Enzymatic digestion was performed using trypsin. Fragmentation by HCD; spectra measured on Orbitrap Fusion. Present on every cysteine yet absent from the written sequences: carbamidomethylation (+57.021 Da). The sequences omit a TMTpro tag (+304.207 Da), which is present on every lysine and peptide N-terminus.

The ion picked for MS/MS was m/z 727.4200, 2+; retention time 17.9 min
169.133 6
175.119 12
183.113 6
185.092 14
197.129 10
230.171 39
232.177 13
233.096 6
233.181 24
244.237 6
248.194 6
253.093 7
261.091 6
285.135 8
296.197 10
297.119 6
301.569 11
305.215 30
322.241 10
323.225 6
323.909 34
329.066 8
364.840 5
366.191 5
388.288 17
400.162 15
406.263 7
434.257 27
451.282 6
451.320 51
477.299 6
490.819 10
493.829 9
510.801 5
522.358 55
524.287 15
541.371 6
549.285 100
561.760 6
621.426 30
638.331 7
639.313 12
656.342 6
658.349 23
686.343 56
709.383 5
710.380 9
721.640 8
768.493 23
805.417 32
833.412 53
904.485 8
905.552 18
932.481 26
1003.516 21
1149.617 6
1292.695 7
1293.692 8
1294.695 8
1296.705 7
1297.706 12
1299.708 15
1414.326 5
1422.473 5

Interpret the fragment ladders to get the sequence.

Neutral mass 1452.825 Da (precursor m/z 727.4200, 2+).

y-ion ladder, read starting at the C-terminus, from H2O plus a proton (19.018):
y1 451.320: +432.302 = K(+304.21)
y2 522.358: +71.038 = A
y3 621.426: +99.068 = V
y4 768.493: +147.067 = F
y5 905.552: +137.059 = H
Intact peptide (MH+) less the final y ion: 548.28 = a gap (could be D + E, or M(+15.99) + P, after taking off the terminal +304.21, in either order)

Here is the b series, read from the N-terminus and starting from a proton (1.007):
b1 434.257: +433.250 = E with the terminal +304.21
b2 549.285: +115.028 = D
b3 686.343: +137.058 = H
b4 833.412: +147.069 = F
b5 932.481: +99.069 = V
b6 1003.516: +71.035 = A
The last b ion falls 432.31 short of MH+ minus water, which corresponds to K(+304.21)

The peptide that matches is EDHFVAK, with a calculated mass of 1452.822 Da.

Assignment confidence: very strong, 98%
Identified fragments: int. DH at 253.093; int. HF at 285.135; tag ion at 305.215; int. DHF at 400.162; a1 at 406.263; b1 at 434.257; y1 at 451.320; y2 at 522.358; b2 at 549.285; y3 at 621.426; a3 at 658.349; b3 at 686.343; y4 at 768.493; a4 at 805.417; b4 at 833.412; a5 at 904.485; y5 at 905.552; b5 at 932.481; b6 at 1003.516